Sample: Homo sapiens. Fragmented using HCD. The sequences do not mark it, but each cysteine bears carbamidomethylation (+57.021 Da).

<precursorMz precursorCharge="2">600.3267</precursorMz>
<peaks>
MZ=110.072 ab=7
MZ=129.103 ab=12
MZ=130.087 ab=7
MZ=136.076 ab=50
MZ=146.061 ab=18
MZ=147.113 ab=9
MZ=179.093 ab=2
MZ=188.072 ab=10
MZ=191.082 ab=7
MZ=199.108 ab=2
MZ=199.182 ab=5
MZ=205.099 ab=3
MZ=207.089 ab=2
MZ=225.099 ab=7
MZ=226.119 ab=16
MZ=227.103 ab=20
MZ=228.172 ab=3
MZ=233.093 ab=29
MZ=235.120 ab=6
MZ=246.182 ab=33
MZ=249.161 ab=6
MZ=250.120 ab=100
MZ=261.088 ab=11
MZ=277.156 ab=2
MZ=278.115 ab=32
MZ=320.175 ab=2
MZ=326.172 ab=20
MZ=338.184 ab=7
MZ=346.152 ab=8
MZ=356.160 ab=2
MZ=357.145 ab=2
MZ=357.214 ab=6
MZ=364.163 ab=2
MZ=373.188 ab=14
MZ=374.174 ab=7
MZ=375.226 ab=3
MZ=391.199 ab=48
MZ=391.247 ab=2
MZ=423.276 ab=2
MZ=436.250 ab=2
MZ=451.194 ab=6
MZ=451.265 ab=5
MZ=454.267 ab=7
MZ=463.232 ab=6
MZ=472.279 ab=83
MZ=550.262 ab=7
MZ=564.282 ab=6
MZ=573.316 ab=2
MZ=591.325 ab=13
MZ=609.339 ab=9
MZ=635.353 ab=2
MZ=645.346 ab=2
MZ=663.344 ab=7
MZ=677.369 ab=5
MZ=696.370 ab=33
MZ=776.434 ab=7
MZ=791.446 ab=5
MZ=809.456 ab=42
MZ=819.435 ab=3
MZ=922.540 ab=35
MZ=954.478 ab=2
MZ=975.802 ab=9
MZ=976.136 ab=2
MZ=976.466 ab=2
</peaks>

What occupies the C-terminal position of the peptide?
Residue: lysine (K).

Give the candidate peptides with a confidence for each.
#1 NYLLSHPEVK (confidence 99%)

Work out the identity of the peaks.
110.072 [imm(H)], 129.103 [y(1)-H2O], 130.087 [y(1)-NH3], 136.076 [imm(Y)], 147.113 [y(1)], 199.108 [int(PE-CO)], 207.089 [int(SH-H2O)], 225.099 [int(SH)], 227.103 [int(PE)], 228.172 [y(2)-H2O], 235.120 [int(HP)], 246.182 [y(2)], 249.161 [int(YL-CO)], 250.120 [a(2)], 261.088 [b(2)-NH3], 277.156 [int(YL)], 278.115 [b(2)], 320.175 [int(LSH-H2O)], 326.172 [int(PEV)], 338.184 [int(LSH)], 346.152 [int(HPE-H2O)], 357.214 [y(3)-H2O], 364.163 [int(HPE)], 373.188 [b(3)-H2O], 374.174 [b(3)-NH3], 375.226 [y(3)], 391.199 [b(3)], 451.194 [int(SHPE)], 451.265 [int(LLSH)], 454.267 [y(4)-H2O], 463.232 [int(HPEV)], 472.279 [y(4)], 609.339 [y(5)], 696.370 [y(6)], 791.446 [y(7)-H2O], 809.456 [y(7)], 922.540 [y(8)], 954.478 [b(8)]